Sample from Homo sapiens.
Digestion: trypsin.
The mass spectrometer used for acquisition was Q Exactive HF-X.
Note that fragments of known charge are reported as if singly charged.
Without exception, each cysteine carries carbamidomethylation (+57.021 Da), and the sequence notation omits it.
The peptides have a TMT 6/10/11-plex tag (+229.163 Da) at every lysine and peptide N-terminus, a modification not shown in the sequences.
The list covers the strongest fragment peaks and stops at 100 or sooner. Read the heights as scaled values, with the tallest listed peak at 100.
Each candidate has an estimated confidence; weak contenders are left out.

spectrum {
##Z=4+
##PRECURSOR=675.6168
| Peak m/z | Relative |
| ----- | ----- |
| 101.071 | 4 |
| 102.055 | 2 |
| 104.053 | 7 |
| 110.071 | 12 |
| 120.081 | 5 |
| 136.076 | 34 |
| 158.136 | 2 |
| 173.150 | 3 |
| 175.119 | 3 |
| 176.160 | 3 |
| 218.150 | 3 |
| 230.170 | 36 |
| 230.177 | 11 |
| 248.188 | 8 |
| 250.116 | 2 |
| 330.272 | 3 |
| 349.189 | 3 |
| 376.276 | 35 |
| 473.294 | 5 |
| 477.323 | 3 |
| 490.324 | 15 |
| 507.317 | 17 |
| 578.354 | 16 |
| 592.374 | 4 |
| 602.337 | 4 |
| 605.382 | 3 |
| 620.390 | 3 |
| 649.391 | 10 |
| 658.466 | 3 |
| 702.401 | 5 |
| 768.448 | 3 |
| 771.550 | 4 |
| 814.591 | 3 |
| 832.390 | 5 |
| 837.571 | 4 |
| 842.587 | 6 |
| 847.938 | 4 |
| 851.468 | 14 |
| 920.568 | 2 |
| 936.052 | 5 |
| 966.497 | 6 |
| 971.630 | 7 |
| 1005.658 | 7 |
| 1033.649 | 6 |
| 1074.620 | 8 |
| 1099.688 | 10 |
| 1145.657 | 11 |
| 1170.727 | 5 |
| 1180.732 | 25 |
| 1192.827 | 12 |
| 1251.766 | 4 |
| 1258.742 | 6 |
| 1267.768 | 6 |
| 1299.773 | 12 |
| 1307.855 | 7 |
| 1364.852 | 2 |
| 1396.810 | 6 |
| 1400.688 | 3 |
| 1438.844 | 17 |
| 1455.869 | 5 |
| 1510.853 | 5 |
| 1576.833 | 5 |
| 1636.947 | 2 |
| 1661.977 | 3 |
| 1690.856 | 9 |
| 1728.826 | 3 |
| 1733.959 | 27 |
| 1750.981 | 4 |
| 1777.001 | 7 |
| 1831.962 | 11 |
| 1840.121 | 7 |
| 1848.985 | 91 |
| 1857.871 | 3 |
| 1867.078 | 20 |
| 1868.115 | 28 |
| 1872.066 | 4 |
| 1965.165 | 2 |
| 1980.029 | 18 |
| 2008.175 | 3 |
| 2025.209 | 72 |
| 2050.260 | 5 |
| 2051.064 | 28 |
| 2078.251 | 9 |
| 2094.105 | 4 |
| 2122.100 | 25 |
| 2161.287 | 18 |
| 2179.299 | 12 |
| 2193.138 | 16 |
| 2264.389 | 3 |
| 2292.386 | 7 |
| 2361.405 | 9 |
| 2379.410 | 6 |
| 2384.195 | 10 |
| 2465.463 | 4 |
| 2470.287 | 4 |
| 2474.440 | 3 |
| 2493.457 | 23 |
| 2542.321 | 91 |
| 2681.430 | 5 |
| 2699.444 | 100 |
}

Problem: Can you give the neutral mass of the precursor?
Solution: 2698.438 Da, which is the difference m/z − 1.00728 multiplied by 4.

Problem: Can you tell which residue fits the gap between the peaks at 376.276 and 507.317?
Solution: The gap comes to 131.041. The residue that fits is methionine (M), residue mass 131.040.

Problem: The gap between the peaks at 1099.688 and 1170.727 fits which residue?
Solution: Gap: 71.039 | Match: alanine (A) | Residue mass: 71.037

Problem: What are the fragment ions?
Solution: y1 (376.28) | y2 (507.32) | y3 (578.35) | y4 (649.39) | y6 (851.47) | y7 (966.50) | y10 (1400.69) | y13 (1728.83) | y14 (1857.87) | b2 (658.47) | b3 (771.55) | b4 (842.59) | b5 (971.63) | b6 (1099.69) | b7 (1170.73) | b8 (1299.77) | b9 (1455.87) | b11 (1733.96) | b12 (1848.99) | b13 (1980.03) | b14 (2051.06) | b15 (2122.10) | b16 (2193.14) | b9-NH3 (1438.84) | b12-NH3 (1831.96) | a4 (814.59) | a15 (2094.11) | p (2699.44) | immonium Q (101.07) | immonium E (102.06) | immonium M (104.05) | immonium Y (136.08) | tag ion (230.17)

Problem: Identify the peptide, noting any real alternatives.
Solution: AKLAEQAERYDDMAAAMK - 0.99

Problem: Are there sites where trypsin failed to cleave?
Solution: It contains 2, located after K2 and R9.

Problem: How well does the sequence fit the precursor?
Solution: Taking 675.6170 as the calculated m/z, the error equals -0.4 ppm.

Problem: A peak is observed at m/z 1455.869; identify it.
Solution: You are looking at b9 at m/z 1455.869, which corresponds to the first 9 residues (AKLAEQAER), charge 1+.

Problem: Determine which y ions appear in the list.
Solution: y1, y2, y3, y4, y6, y7, y10, y13 and y14.